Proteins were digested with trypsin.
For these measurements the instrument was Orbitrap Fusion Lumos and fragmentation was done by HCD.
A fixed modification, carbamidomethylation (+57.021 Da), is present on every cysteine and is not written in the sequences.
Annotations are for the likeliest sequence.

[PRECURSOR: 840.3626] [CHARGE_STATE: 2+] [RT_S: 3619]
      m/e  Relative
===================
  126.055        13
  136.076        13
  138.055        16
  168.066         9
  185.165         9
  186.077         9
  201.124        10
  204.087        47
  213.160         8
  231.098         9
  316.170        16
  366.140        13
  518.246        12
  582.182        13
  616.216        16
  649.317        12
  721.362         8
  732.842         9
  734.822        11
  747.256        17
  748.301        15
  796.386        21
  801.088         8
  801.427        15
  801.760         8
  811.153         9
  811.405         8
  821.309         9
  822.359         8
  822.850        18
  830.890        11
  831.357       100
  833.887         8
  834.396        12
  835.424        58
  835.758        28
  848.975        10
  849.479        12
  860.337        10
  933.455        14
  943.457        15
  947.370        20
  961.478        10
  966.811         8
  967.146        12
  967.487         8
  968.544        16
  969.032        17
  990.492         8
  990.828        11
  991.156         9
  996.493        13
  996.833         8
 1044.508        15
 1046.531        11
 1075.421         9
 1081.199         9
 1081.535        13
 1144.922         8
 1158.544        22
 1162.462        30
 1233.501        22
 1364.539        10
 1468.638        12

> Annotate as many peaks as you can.
616.216 y(5); 747.256 y(6); 860.337 y(7); 947.370 y(8); 1162.462 y(10); 1233.501 y(11); 1364.539 y(12); 748.301 y(13)²⁺; 316.170 b(3); 518.246 b(5); 933.455 b(9); 831.357 precursor-H2O²⁺

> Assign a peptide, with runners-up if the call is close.
AIMMASQSLMCGHQD [good, 90%]

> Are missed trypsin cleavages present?
No, none.